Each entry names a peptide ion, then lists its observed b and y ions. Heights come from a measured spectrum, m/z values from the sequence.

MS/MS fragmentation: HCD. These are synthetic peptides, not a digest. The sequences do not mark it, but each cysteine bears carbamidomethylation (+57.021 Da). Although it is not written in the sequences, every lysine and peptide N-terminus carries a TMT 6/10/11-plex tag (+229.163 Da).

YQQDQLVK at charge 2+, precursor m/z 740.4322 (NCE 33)
> 376.2757 <95> y1
> 393.2336 <47> b1
> 475.3441 <46> y2
> 521.2921 <34> b2
> 588.4282 <12> y3
> 649.3507 <22> b3
> 716.4868 <77> y4
> 764.3776 <100> b4
> 831.5137 <22> y5
> 892.4362 <44> b5
> 959.5723 <24> y6
> 1005.5203 <34> b6
> 1087.6309 <38> y7
> 1104.5887 <58> b7

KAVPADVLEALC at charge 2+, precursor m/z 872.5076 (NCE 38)
> 179.0485 <21> y1
> 292.1326 <8> y2
> 520.8289 <100> b6^2
> 570.3631 <55> b7^2
> 587.4281 <6> b1
> 626.9051 <31> b8^2
> 658.4652 <8> b2
> 691.4264 <29> b9^2
> 726.9449 <5> b10^2
> 757.5336 <14> b3
> 1040.6505 <9> b6
> 1139.7189 <4> b7
> 1252.8030 <2> b8
> 1381.8456 <2> b9

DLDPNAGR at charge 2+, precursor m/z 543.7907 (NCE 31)
> 175.1190 <4> y1
> 345.1971 <4> b1
> 458.2812 <1> b2
> 514.2732 <100> y5
> 573.3082 <91> b3
> 742.3842 <4> y7
> 784.4039 <3> b5
> 855.4410 <3> b6
> 912.4624 <3> b7

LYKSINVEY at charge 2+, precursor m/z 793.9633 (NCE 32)
> 182.0812 <2> y1
> 343.2543 <10> b1
> 475.8074 <13> b4^2
> 506.3176 <6> b2
> 532.3494 <22> b5^2
> 589.3709 <100> b6^2
> 638.9051 <51> b7^2
> 703.4264 <89> b8^2
> 863.5755 <3> b3
> 950.6075 <6> b4
> 1063.6915 <4> b5
> 1081.6091 <6> y7
> 1177.7345 <8> b6
> 1244.6724 <12> y8
> 1276.8030 <2> b7

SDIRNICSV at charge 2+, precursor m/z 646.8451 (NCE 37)
> 118.0863 <2> y1
> 205.1183 <11> y2
> 317.2022 <7> b1
> 351.2108 <13> b4^2
> 365.1489 <12> y3
> 408.2323 <16> b5^2
> 432.2292 <100> b2
> 464.7743 <4> b6^2
> 544.7896 <11> b7^2
> 545.3132 <17> b3
> 588.3057 <9> b8^2
> 701.4144 <2> b4
> 748.3770 <4> y6
> 861.4611 <72> y7
> 976.4880 <3> y8

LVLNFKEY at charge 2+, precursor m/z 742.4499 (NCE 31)
> 343.2543 <89> b1
> 442.3227 <84> b2
> 555.4067 <42> b3
> 587.3916 <53> b6^2
> 651.9129 <100> b7^2
> 668.3817 <23> y3
> 669.4497 <29> b4
> 815.4501 <23> y4
> 816.5181 <16> b5
> 929.4930 <42> y5
> 1042.5770 <58> y6
> 1141.6455 <56> y7